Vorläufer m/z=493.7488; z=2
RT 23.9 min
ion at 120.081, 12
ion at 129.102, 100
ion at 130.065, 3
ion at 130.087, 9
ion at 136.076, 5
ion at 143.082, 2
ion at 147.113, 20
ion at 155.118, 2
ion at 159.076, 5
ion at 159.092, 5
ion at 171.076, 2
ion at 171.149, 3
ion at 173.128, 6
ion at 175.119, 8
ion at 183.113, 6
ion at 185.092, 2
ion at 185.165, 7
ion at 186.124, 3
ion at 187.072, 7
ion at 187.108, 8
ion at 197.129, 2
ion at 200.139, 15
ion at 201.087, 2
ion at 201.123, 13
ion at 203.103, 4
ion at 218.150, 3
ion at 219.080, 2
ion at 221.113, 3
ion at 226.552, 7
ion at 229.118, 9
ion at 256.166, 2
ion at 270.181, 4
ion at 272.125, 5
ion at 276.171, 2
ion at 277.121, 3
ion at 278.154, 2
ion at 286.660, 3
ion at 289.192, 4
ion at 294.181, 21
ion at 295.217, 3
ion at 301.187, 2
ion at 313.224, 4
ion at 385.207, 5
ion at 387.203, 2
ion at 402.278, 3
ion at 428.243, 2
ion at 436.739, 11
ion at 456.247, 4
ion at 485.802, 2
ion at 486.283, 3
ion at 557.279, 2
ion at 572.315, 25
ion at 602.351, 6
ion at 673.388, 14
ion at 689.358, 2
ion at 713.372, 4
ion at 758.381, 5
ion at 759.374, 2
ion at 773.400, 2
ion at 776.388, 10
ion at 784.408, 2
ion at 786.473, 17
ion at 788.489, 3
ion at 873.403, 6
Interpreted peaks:
175.119  y1
201.123  a2
229.118  b2
286.660  y6++
572.315  y6
758.381  y8
873.403  y9
Interpretation: IDADPSVGGR
Posterior probability: 55%
Neutral mass: 985.483 Da

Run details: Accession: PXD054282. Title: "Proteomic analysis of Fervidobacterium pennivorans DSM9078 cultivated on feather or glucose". Species of origin: Fervidobacterium pennivorans DSM 9078. Sample conditions: strain: DSM 9078; genome: CP003260. enzyme=trypsin. Recorded on Orbitrap Exploris 480.